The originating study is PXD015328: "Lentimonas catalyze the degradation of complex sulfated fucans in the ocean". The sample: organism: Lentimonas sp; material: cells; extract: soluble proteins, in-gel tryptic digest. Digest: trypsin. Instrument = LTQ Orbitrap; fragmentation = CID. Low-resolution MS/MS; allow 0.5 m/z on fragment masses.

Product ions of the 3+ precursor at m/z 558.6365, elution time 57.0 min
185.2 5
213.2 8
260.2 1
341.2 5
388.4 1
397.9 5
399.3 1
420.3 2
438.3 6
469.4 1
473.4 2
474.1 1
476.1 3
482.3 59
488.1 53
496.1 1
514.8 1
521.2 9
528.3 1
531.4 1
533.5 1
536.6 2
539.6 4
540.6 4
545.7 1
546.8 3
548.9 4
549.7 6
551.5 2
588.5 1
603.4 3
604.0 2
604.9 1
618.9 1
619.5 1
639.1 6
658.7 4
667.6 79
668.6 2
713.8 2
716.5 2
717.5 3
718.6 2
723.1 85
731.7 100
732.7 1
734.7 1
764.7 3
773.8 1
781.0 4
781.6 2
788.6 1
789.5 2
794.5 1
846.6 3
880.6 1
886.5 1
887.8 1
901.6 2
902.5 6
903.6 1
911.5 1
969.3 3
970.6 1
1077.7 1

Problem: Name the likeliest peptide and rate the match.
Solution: IVQGAKPGEGGELPGHK
Est. probability: 99%

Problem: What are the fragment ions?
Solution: 731.7 = y15²⁺ | 667.6 = b14²⁺ or y14²⁺ | 488.1 = y15³⁺ | 521.2 = y16³⁺ | 213.2 = b2 | 438.3 = y4 | 639.1 = y13²⁺ | 397.9 = y8²⁺ | 185.2 = a2 | 781.0 = y16²⁺ | 603.4 = y12²⁺

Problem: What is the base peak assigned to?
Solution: m/z 731.7 is due to y15²⁺, that is, the last 15 residues (QGAKPGEGGELPGHK), charge 2+.

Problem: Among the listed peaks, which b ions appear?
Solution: b2.

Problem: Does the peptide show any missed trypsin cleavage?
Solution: No missed sites.